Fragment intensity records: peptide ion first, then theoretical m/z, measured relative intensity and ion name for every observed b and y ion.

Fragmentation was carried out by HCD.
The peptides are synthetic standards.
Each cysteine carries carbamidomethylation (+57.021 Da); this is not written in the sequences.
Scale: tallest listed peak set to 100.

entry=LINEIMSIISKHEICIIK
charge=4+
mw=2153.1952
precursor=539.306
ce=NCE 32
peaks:
1. 147.113 19 (y1)
2. 227.175 33 (b2)
3. 260.197 17 (y2)
4. 341.218 13 (b3)
5. 373.281 4 (y3)
6. 414.241 5 (y10^3+)
7. 451.936 1 (y11^3+)
8. 456.752 14 (y7^2+)
9. 470.261 53 (b4)
10. 480.946 5 (y12^3+)
11. 520.800 9 (y8^2+)
12. 524.626 5 (y13^3+)
13. 533.312 13 (y4)
14. 564.316 38 (y9^2+)
15. 583.345 17 (b5)
16. 620.858 74 (y10^2+)
17. 621.860 23 (b11^2+)
18. 632.342 5 (b16^3+)
19. 643.350 9 (y16^3+)
20. 646.396 13 (y5)
21. 677.400 31 (y11^2+)
22. 681.044 2 (y17^3+)
23. 714.385 6 (b6)
24. 720.916 100 (y12^2+)
25. 775.438 17 (y6)
26. 786.436 90 (y13^2+)
27. 801.417 4 (b7)
28. 842.978 53 (y14^2+)
29. 891.468 2 (b15^2+)
30. 907.499 11 (y15^2+)
31. 912.497 44 (y7)
32. 914.502 8 (b8)
33. 964.521 9 (y16^2+)
34. 1040.592 8 (y8)
35. 1127.624 15 (y9)
36. 1240.708 6 (y10)
END

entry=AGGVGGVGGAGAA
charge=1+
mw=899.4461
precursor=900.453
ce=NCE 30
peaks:
1. 186.087 6 (b3)
2. 218.114 10 (y3)
3. 285.156 38 (b4)
4. 289.151 8 (y4)
5. 342.177 40 (b5)
6. 346.172 9 (y5)
7. 399.199 100 (b6)
8. 403.194 47 (y6)
9. 498.267 66 (b7)
10. 502.262 31 (y7)
11. 555.289 24 (b8)
12. 559.283 26 (y8)
13. 612.310 20 (b9)
14. 616.305 50 (y9)
15. 683.347 51 (b10)
16. 715.373 8 (y10)
17. 740.369 22 (b11)
18. 772.395 11 (y11)
19. 811.406 37 (b12)
END

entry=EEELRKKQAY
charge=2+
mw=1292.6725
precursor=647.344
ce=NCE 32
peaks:
1. 182.081 32 (y1)
2. 253.118 11 (y2)
3. 259.092 16 (b2)
4. 388.135 16 (b3)
5. 457.259 16 (b7^2+)
6. 518.301 16 (y8^2+)
7. 521.288 89 (b8^2+)
8. 556.807 100 (b9^2+)
9. 582.822 21 (y9^2+)
10. 657.320 11 (b5)
11. 785.415 21 (b6)
12. 793.468 11 (y6)
13. 906.552 21 (y7)
14. 913.510 53 (b7)
15. 1035.595 16 (y8)
16. 1041.569 11 (b8)
END

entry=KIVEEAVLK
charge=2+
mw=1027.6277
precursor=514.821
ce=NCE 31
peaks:
1. 147.113 18 (y1)
2. 242.186 12 (b2)
3. 260.197 19 (y2)
4. 341.255 3 (b3)
5. 359.265 4 (y3)
6. 430.302 7 (y4)
7. 559.345 8 (y5)
8. 599.340 3 (b5)
9. 670.377 10 (b6)
10. 688.388 19 (y6)
11. 769.445 19 (b7)
12. 787.456 100 (y7)
13. 882.529 8 (b8)
14. 900.540 44 (y8)
END

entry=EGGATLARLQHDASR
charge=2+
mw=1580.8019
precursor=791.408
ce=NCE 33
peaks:
1. 175.119 37 (y1)
2. 244.093 6 (b3)
3. 315.130 6 (b4)
4. 333.188 100 (y3)
5. 448.215 12 (y4)
6. 527.281 4 (y9^2+)
7. 585.274 9 (y5)
8. 625.318 14 (b12^2+)
9. 660.836 7 (b13^2+)
10. 704.352 8 (b14^2+)
11. 713.333 14 (y6)
12. 726.887 58 (y14^2+)
13. 756.400 7 (b8)
14. 826.417 21 (y7)
15. 997.543 8 (b10)
16. 1134.601 7 (b11)
17. 1249.628 69 (b12)
18. 1407.698 9 (b14)
END

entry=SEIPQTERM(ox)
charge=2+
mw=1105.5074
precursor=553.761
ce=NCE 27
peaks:
1. 166.053 8 (y1)
2. 217.082 50 (b2)
3. 322.154 1 (y2)
4. 330.166 11 (b3)
5. 389.182 100 (y6^2+)
6. 445.724 17 (y7^2+)
7. 451.197 2 (y3)
8. 552.245 8 (y4)
9. 680.303 6 (y5)
10. 777.356 100 (y6)
11. 890.440 6 (y7)
12. 941.469 2 (b8)
END

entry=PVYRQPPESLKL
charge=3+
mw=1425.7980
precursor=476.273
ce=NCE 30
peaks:
1. 132.102 21 (y1)
2. 197.128 38 (b2)
3. 258.650 6 (b4^2+)
4. 260.197 40 (y2)
5. 322.679 45 (b5^2+)
6. 371.206 27 (b6^2+)
7. 373.281 4 (y3)
8. 392.234 20 (y7^2+)
9. 419.732 6 (b7^2+)
10. 456.263 2 (y8^2+)
11. 460.313 10 (y4)
12. 484.253 24 (b8^2+)
13. 516.293 15 (b4)
14. 527.769 46 (b9^2+)
15. 534.314 7 (y9^2+)
16. 584.311 6 (b10^2+)
17. 589.356 7 (y5)
18. 615.846 100 (y10^2+)
19. 644.352 48 (b5)
20. 648.359 6 (b11^2+)
21. 665.380 63 (y11^2+)
22. 686.408 23 (y6)
23. 741.404 4 (b6)
24. 783.461 13 (y7)
25. 967.500 10 (b8)
26. 1054.532 24 (b9)
27. 1167.616 8 (b10)
END

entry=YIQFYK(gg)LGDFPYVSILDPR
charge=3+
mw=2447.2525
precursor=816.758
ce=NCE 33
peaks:
1. 175.119 5 (y1)
2. 272.172 100 (y2)
3. 277.155 7 (b2)
4. 387.199 2 (y3)
5. 405.213 13 (b3)
6. 500.283 3 (y4)
7. 530.295 2 (y9^2+)
8. 552.282 3 (b4)
9. 613.367 3 (y5)
10. 700.399 22 (y6)
11. 715.345 2 (b5)
12. 799.467 13 (y7)
13. 957.483 2 (b6)
14. 962.531 8 (y8)
15. 1059.583 18 (y9)
16. 1070.567 2 (b7)
17. 1206.652 4 (y10)
18. 1242.615 1 (b9)
19. 1378.700 6 (y12)
20. 1389.684 2 (b10)
21. 1491.784 2 (y13)
END

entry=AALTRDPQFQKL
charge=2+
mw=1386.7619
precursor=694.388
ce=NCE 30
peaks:
1. 132.102 3 (y1)
2. 143.081 10 (b2)
3. 260.197 48 (y2)
4. 357.213 4 (b4)
5. 388.255 7 (y3)
6. 427.230 8 (b8^2+)
7. 500.764 10 (b9^2+)
8. 513.314 9 (b5)
9. 535.324 8 (y4)
10. 564.793 8 (b10^2+)
11. 628.341 100 (b6)
12. 628.841 10 (b11^2+)
13. 663.382 6 (y5)
14. 760.435 42 (y6)
15. 853.453 35 (b8)
16. 1000.521 37 (b9)
17. 1128.580 70 (b10)
END

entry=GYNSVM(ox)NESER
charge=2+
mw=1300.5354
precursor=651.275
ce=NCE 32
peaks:
1. 175.119 18 (y1)
2. 221.092 30 (b2)
3. 304.162 4 (y2)
4. 335.135 10 (b3)
5. 391.194 27 (y3)
6. 422.167 11 (b4)
7. 440.695 6 (y7^2+)
8. 484.211 2 (y8^2+)
9. 520.236 19 (y4)
10. 541.233 3 (y9^2+)
11. 634.279 55 (y5)
12. 781.315 100 (y6)
13. 782.314 16 (b7)
14. 880.383 36 (y7)
15. 967.415 46 (y8)
16. 1081.458 26 (y9)
END